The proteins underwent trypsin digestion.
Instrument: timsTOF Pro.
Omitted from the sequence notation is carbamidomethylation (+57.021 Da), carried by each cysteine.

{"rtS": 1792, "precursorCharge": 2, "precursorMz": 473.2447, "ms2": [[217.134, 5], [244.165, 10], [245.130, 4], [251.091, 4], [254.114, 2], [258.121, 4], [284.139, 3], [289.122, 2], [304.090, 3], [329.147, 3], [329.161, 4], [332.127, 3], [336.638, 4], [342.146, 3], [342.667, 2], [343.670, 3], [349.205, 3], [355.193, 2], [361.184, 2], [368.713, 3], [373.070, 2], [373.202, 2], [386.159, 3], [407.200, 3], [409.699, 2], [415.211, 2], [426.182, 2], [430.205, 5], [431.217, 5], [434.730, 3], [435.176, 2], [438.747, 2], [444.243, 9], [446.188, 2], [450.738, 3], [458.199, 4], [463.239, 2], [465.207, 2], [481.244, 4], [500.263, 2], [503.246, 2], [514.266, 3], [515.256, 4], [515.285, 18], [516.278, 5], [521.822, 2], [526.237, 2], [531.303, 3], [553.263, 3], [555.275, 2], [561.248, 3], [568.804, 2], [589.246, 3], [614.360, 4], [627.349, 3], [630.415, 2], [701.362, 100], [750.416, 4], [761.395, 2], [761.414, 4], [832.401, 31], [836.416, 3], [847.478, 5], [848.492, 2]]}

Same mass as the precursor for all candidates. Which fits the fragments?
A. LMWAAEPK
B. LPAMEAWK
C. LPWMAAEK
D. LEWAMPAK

Choice A (LMWAAEPK).

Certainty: 99%
Marked peaks:
mz,ion
244.165,y2 +PK
373.202,y3 +E
444.243,y4 +A
515.285,y5 +A
701.362,y6 +W
832.401,y7 +M
245.130,b2 +LM
431.217,b3 +W
355.193,y3-H2O
342.667,y6-NH3^2
555.275,b5-H2O
217.134,a2
329.161,internal WAA
458.199,internal WAAE